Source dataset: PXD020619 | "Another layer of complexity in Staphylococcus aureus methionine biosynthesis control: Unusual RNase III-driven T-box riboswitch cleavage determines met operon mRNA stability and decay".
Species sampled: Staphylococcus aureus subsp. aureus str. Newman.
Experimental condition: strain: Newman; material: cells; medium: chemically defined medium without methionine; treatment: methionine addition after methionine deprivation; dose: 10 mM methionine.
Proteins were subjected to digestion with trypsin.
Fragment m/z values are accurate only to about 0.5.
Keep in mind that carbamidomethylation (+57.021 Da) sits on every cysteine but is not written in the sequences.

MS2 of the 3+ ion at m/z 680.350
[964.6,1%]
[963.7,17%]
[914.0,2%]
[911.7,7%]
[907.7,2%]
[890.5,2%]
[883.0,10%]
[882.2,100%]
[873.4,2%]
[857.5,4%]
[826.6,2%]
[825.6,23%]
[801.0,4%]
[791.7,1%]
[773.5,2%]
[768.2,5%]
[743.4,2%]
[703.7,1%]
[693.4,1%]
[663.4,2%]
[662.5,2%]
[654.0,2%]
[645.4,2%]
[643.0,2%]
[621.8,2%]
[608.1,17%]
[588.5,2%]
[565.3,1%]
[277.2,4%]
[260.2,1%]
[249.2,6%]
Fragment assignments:
249.2 a2
277.2 b2
768.2 y13^2
825.6 y14^2
882.2 y15^2
963.7 y16^2
ID: IYLDENELLKDFGNDIK
Estimated confidence: probable, 90%
Formula: C92H143N21O31; Monoisotopic mass: 2038.0259 Da; Matched intensity: 68%; Protein match: tRNA pseudouridine synthase A (truA, A6QJ61); Location: 241-257; Protein's organism: Staphylococcus aureus; Observed mass: 2038.028 Da; Order taken from the database: E5-K17